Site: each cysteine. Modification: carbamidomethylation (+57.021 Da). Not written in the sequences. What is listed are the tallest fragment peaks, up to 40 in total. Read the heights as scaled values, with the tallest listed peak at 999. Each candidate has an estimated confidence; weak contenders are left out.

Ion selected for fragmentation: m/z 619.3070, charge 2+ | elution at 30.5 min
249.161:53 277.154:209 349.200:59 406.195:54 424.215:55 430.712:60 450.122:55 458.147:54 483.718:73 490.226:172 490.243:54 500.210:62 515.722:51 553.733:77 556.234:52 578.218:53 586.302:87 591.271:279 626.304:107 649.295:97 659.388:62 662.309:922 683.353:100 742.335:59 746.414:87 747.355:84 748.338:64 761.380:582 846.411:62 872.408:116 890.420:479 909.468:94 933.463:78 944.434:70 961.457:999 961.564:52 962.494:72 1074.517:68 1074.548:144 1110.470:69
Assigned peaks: y9 961.457, y6 662.309, y7 761.380, y8 890.420, y5 591.271, b2 277.154, y4 490.226, y10 1074.548, y8-H2O 872.408, y9-NH3 944.434, a2 249.161
Best candidate: YLAEVATGEER
Est. probability: 99%
Modified residues: none
Molecular formula: C53H84N14O20
Calculated monoisotopic mass: 1236.5986 Da
Mass error: +0.7 ppm
Bonds covered: 7 of 10
From protein: 14-3-3 domain-containing protein (LOC116066583, A0A8C9XWR8)
Order not fixed by the main ion series: G8-R11

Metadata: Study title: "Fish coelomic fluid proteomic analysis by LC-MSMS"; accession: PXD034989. For digestion, trypsin was used. MS instrument: timsTOF Pro.